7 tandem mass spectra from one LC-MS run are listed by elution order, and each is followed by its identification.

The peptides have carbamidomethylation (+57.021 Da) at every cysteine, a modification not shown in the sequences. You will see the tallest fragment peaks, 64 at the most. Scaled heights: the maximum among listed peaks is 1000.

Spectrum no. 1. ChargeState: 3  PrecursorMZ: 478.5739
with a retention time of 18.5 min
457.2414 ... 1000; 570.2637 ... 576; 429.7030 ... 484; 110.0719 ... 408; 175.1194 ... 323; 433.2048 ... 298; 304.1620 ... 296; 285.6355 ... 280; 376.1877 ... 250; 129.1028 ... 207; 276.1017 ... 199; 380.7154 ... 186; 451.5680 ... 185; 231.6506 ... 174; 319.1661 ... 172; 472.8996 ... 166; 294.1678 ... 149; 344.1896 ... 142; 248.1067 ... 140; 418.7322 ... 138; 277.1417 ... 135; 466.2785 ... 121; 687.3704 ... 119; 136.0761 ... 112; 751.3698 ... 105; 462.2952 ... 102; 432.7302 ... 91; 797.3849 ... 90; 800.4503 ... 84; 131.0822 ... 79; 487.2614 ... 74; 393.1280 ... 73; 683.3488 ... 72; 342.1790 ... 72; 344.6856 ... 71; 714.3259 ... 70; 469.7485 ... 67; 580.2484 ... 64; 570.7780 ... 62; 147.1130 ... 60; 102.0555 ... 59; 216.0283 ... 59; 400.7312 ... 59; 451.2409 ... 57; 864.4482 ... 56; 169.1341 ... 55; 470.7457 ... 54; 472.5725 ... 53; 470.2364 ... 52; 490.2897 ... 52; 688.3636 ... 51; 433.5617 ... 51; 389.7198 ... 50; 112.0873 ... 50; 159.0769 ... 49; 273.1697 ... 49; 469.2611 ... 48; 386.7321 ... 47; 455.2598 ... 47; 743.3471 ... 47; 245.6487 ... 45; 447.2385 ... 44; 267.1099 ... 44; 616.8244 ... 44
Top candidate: HRPVM[Oxidation]NLHEER (firm)
Calculated monoisotopic mass: 1432.6994 Da
Matched intensity: 60%
Residues whose order the peaks leave open: H1-R2, P3-V4
Annotated peaks:
ion	m/z
y_1	175.1194
y_2	304.1620
y_3	433.2048
y_4	570.2637
y_4++	285.6355
y_5	683.3488
y_5++	342.1790
y_6	797.3849
y_9++	570.7780
b_2	294.1678
b_4	490.2897
b_4++	245.6487
b_5++	319.1661
b_6	751.3698
b_6++	376.1877
b_7	864.4482
b_7++	432.7302
b_2-NH3	277.1417
b_6-CH4SO	687.3704
b_7-CH4SO	800.4503
a_4	462.2952
p-CH4SO+++	457.2414
p-H2O+++	472.5725
p-NH3+++	472.8996
int. HE	267.1099
imm E	102.0555
imm H	110.0719
imm R-NH3	112.0873

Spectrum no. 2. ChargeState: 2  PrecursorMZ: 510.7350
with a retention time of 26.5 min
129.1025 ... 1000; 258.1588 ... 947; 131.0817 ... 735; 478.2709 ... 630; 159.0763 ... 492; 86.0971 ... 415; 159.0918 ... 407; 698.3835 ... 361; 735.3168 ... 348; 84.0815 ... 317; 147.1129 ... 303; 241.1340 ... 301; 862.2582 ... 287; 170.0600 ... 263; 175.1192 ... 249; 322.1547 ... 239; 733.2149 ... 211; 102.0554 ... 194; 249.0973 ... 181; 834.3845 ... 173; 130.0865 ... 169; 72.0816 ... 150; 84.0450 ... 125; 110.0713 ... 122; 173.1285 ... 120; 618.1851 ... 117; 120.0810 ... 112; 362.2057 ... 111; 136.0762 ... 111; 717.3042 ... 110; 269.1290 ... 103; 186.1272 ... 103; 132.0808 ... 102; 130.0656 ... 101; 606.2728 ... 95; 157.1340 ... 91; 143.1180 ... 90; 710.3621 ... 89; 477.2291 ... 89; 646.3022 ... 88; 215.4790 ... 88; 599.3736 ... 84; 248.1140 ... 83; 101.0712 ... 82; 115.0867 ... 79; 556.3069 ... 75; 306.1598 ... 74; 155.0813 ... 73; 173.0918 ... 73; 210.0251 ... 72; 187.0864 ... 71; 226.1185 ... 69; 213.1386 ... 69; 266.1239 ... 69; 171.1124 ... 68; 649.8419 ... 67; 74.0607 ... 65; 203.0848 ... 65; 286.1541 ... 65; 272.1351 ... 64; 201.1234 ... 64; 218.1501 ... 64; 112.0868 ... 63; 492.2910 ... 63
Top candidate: WVEEDGSAK (firm)
Calculated monoisotopic mass: 1019.4560 Da
Matched intensity: 40%
Residues whose order the peaks leave open: G6-S7
Annotated peaks:
ion	m/z
y_1	147.1129
y_2	218.1501
y_4	362.2057
y_5	477.2291
y_6	606.2728
y_7	735.3168
y_8	834.3845
b_2	286.1541
y_1-H2O	129.1025
y_1-NH3	130.0865
y_2-NH3	201.1234
y_4-NH3++	173.0918
y_7-H2O	717.3042
a_2	258.1588
imm V	72.0816
imm E-H2O	84.0450
imm K-NH3	84.0815
imm E	102.0554
imm W	159.0918

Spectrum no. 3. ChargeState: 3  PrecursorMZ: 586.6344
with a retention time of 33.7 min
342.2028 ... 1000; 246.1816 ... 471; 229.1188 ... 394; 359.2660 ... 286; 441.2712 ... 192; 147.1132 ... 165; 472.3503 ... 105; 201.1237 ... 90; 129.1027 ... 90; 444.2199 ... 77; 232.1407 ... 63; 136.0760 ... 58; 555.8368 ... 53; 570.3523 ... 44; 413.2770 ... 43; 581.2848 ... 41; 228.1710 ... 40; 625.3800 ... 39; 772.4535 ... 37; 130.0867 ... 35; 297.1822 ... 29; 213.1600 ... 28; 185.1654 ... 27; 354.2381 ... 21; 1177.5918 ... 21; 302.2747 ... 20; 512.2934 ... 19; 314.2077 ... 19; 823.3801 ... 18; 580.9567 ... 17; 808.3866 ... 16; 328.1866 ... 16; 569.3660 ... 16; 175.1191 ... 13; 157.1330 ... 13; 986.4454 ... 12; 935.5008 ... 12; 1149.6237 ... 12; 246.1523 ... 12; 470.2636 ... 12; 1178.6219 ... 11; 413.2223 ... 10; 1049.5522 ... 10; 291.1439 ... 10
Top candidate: RGQAVLFYNQHPDGR (good)
Calculated monoisotopic mass: 1756.8757 Da
Matched intensity: 12%
Residues whose order the peaks leave open: R1-A4, P12-D13
Annotated peaks:
ion	m/z
y_1	175.1191
y_2	232.1407
y_4	444.2199
y_5	581.2848
y_5++	291.1439
y_7	823.3801
y_8	986.4454
b_4	413.2223
b_5	512.2934
b_6	625.3800
b_7	772.4535
b_8	935.5008
b_9	1049.5522
p-NH3+++	580.9567
imm Y	136.0760

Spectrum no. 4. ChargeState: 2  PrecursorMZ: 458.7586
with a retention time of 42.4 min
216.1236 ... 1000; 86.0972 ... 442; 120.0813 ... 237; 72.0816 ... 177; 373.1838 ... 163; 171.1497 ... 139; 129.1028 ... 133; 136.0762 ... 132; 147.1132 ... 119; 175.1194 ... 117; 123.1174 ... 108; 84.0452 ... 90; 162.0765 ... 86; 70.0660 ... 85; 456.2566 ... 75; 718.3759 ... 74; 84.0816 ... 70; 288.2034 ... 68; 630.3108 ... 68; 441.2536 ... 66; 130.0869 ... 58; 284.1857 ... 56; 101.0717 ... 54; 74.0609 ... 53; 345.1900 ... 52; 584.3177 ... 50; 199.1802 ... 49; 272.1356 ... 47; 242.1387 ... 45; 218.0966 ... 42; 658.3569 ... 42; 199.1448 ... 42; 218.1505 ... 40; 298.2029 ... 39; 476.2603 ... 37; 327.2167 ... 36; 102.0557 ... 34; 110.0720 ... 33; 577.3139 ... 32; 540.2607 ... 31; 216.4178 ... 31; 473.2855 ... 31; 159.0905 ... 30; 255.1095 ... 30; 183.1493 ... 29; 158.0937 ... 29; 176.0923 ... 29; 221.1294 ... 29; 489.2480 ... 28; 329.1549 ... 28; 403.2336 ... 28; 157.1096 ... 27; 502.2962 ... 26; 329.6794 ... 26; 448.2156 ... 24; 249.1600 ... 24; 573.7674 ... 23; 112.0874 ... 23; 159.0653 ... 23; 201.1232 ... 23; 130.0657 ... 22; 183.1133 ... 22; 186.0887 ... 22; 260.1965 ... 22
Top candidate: VVSDIDLR (good)
Calculated monoisotopic mass: 915.5025 Da
Matched intensity: 24%
Residues whose order the peaks leave open: S3-I5
Annotated peaks:
ion	m/z
y_1	175.1194
y_2	288.2034
y_3	403.2336
y_6	718.3759
b_2	199.1448
y_1-H2O	157.1096
y_1-NH3	158.0937
a_2	171.1497
imm V	72.0816
imm L/I	86.0972
imm R-NH3	112.0874

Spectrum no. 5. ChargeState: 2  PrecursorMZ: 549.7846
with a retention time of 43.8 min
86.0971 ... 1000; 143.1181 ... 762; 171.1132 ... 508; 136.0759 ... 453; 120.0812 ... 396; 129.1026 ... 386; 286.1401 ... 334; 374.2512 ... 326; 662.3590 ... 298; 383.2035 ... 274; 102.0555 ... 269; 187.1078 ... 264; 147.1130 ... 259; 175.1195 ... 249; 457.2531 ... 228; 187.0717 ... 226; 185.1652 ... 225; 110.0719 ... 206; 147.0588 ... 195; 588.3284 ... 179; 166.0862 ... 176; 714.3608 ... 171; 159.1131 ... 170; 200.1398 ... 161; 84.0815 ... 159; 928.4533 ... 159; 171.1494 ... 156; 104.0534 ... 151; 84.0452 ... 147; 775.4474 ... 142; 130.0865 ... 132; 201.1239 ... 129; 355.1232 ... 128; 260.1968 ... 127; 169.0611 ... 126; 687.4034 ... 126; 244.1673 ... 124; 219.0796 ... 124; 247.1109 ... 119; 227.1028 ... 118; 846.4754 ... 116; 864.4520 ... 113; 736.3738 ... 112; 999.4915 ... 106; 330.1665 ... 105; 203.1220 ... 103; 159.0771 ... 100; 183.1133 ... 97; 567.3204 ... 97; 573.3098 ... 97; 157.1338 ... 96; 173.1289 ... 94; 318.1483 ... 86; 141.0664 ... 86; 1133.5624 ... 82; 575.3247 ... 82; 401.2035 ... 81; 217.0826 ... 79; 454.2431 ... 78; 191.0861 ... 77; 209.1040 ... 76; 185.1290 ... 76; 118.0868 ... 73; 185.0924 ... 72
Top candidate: VADVM[Oxidation]LAHGAV (firm)
Calculated monoisotopic mass: 1097.5539 Da
Matched intensity: 33%
Residues whose order the peaks leave open: H8-A10
Annotated peaks:
ion	m/z
y_1	118.0868
y_4	383.2035
y_5	454.2431
y_6	567.3204
y_7	714.3608
y_9	928.4533
y_10	999.4915
b_2	171.1132
b_3	286.1401
y_9-CH4SO	864.4520
a_2	143.1181
imm L/I	86.0971
imm M	104.0534
imm H	110.0719

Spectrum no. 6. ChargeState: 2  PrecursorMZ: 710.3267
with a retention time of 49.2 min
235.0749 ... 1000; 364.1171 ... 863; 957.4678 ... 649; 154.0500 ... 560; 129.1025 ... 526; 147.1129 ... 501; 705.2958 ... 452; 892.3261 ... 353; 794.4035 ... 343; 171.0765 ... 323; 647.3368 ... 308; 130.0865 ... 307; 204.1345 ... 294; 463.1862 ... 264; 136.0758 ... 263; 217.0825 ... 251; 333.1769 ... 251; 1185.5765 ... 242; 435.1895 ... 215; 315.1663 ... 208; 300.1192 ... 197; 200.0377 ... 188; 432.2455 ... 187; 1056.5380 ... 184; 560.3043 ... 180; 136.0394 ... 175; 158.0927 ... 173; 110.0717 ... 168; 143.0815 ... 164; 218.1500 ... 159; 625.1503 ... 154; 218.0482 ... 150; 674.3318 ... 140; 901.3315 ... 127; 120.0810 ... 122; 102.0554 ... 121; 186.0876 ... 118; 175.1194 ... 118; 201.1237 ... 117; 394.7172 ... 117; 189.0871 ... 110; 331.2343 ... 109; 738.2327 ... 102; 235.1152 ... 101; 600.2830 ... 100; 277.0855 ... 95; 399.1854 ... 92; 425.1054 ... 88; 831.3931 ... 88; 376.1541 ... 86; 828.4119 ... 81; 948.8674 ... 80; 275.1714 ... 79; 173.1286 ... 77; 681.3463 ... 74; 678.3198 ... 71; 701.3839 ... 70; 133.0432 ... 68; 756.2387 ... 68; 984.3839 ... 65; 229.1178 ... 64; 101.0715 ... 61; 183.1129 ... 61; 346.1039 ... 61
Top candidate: SM[Oxidation]EVYFSGAVEGK (firm)
Calculated monoisotopic mass: 1418.6388 Da
Matched intensity: 61%
Residues whose order the peaks leave open: S1-M2, G8-A9
Annotated peaks:
ion	m/z
y_1	147.1129
y_2	204.1345
y_3	333.1769
y_4	432.2455
y_6	560.3043
y_7	647.3368
y_8	794.4035
y_9	957.4678
y_10	1056.5380
y_11	1185.5765
b_2	235.0749
b_3	364.1171
b_4	463.1862
y_1-H2O	129.1025
y_1-NH3	130.0865
y_3-H2O	315.1663
b_2-CH4SO	171.0765
b_3-CH4SO	300.1192
b_3-H2O	346.1039
b_4-CH4SO	399.1854
a_4	435.1895
int. EV-CO	201.1237
int. EV	229.1178
int. M[Oxidation]E	277.0855
int. M[Oxidation]EV	376.1541
imm E	102.0554
imm F	120.0810
imm Y	136.0758

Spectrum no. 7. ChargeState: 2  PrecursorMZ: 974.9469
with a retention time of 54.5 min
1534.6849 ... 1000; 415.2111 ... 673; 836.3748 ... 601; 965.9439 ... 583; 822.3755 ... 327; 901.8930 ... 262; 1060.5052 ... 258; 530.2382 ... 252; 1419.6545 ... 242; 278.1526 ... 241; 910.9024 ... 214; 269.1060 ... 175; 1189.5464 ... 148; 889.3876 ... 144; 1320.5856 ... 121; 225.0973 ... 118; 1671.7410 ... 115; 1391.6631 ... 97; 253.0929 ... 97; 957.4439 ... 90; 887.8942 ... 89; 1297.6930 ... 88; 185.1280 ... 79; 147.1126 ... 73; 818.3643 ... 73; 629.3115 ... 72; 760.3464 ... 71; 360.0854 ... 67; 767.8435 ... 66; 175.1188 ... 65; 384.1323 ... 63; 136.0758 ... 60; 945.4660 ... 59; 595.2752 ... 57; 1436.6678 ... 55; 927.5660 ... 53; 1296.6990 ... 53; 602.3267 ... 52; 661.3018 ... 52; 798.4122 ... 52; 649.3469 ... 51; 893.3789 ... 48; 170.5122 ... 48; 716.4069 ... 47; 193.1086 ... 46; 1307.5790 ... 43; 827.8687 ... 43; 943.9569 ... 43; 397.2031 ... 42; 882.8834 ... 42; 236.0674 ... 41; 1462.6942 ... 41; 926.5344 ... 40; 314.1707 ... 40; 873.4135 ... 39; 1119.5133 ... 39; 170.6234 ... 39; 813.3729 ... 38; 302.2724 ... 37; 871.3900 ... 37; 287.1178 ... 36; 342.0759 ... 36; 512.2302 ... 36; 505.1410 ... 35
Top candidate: LAEQAERFDEMVDHMK (firm)
Calculated monoisotopic mass: 1947.8819 Da
Matched intensity: 74%
Residues whose order the peaks leave open: L1-A2, Q4-E6, F8-D9
Annotated peaks:
ion	m/z
y_1	147.1126
y_2	278.1526
y_3	415.2111
y_4	530.2382
y_5	629.3115
y_6	760.3464
y_7	889.3876
y_10	1307.5790
y_13++	818.3643
y_14++	882.8834
b_2	185.1280
b_3	314.1707
b_7	798.4122
b_9	1060.5052
b_10	1189.5464
b_10++	595.2752
b_11	1320.5856
b_12	1419.6545
b_13	1534.6849
b_13++	767.8435
b_14	1671.7410
b_14++	836.3748
b_15++	901.8930
y_3-H2O	397.2031
y_4-H2O	512.2302
b_15-NH3++	893.3789
a_12	1391.6631
p-H2O++	965.9439
int. DH-CO	225.0973
int. DH	253.0929
int. HM	269.1060
int. DHM	384.1323

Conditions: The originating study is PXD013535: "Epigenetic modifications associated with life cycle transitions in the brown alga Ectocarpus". This one is from Ectocarpus siliculosus. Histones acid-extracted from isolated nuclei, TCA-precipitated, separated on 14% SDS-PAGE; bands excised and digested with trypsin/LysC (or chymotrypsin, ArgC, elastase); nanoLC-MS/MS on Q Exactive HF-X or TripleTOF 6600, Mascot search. Sample conditions: strain: Ec32; material: histones from isolated nuclei; extract: acid-extracted histones, SDS-PAGE gel band, protease digest. The peptides result from digestion with trypsin. Measured on Q Exactive HF-X (HCD).